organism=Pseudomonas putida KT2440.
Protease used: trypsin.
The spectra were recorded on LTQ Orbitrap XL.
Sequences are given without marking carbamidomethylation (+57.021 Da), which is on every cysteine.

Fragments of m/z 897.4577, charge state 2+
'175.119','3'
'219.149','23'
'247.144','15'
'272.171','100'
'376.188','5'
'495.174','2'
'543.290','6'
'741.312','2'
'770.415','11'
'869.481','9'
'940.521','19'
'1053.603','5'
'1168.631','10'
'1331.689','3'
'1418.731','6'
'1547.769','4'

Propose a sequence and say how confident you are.
1) FVESYDIAVNLGVDPR (prob. 0.99)

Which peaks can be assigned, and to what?
- 175.119: y1
- 219.149: a2
- 247.144: b2
- 272.171: y2
- 376.188: b3
- 495.174: internal ESYD
- 543.290: y5
- 741.312: b6
- 770.415: y7
- 869.481: y8
- 940.521: y9
- 1053.603: y10
- 1168.631: y11
- 1331.689: y12
- 1418.731: y13
- 1547.769: y14